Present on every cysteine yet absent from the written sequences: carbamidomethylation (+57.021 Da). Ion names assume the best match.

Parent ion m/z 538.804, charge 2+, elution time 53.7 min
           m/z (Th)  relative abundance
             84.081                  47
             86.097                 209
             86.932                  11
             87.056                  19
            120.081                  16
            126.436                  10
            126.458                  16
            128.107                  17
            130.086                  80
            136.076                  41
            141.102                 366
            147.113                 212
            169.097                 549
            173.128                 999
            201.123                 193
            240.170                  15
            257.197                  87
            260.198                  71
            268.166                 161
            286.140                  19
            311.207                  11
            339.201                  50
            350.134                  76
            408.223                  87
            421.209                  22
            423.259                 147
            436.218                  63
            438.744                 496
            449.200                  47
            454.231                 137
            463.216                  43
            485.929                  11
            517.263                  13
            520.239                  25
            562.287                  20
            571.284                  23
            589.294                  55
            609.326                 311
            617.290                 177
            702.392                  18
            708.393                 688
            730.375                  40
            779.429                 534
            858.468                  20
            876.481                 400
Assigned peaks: y_1 147.113; y_2 260.198; y_3 423.259; y_5 609.326; y_6 708.393; y_7 779.429; y_8 876.481; y_8 2+ 438.744; b_2 201.123; y_1-NH3 130.086; y_8-H2O 858.468; a_2 173.128; int. PA-CO 141.102; int. PA 169.097; int. PAV 268.166; int. VAD 286.140; int. PAVA 339.201; int. ADY 350.134; int. VADY 449.200; int. PAVAD 454.231; int. ADYI 463.216; int. PAVADY 617.290; K-NH3 immonium 84.081; L/I immonium 86.097; Y immonium 136.076
Assignment: SLPAVADYIK 0.99
PTMs: none
Explained intensity: 91%
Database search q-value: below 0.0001
Protein match: NAD-dependent protein deacetylase (SMACR_01219, A0A8S8ZNY2)
Neutral mass: 1075.593 Da
Residues whose order the peaks leave open: S1-L2, A6-D7

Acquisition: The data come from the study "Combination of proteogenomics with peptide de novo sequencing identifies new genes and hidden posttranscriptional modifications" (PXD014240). In terms of species, the sample is from Sordaria macrospora. Recorded for this sample: strain: R19027 (wild type); genotype: wild type; genome: PRJNA391581; material: mycelium; time: 7 days; medium: BMM liquid medium; method: trypsin digestion, pH 8. Proteolysis: trypsin.